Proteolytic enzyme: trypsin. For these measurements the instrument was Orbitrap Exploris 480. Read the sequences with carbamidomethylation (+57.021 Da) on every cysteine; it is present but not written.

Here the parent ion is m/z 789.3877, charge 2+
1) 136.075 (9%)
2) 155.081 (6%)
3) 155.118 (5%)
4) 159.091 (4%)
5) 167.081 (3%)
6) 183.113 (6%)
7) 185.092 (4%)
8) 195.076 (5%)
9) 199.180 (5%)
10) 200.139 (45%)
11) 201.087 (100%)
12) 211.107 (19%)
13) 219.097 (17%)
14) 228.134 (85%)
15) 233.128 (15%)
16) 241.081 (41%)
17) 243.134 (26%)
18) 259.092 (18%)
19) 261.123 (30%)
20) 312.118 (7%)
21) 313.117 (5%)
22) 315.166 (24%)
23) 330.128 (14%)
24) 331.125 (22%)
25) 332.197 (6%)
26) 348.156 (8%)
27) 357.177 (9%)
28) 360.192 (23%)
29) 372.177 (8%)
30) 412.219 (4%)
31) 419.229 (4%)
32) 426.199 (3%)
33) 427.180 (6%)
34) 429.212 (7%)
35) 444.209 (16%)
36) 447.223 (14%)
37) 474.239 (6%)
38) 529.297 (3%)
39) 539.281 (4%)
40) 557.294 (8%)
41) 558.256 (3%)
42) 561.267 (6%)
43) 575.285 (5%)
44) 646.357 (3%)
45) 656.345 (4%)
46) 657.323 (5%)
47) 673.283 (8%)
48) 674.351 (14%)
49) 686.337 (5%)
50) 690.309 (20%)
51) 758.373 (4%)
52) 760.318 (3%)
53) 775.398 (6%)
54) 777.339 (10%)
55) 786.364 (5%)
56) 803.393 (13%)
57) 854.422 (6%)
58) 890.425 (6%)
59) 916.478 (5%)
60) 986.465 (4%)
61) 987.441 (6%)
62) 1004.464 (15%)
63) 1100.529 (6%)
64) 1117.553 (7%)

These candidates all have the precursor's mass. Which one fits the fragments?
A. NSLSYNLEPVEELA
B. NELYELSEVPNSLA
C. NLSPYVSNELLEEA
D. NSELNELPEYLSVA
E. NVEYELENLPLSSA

Best fit: C
The number of matched b and y ions is 2 for A, 1 for B, 8 for C, 3 for D and 0 for E.

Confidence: high
Peak assignments:
136.08	imm Y
167.08	int SP-H2O
185.09	int SP
200.14	a2
201.09	y2-H2O
211.11	b2-NH3
219.10	y2
228.13	b2
233.13	int PY-CO
241.08	int EE-H2O
243.13	int EL
259.09	int EE
261.12	int PY
313.12	int SNE-H2O
315.17	b3
330.13	y3-H2O
331.13	int SNE
348.16	int SPY
357.18	int NEL
360.19	int PYV
372.18	int LEE
412.22	b4
444.21	int SNEL
447.22	int SPYV
558.26	b5-NH3
561.27	int PYVSN
575.29	b5
646.36	a6
656.35	b6-H2O
657.32	b6-NH3
674.35	b6
690.31	int PYVSNE
986.47	b9-H2O
987.44	b9-NH3
1004.46	b9
1100.53	b10-NH3
1117.55	b10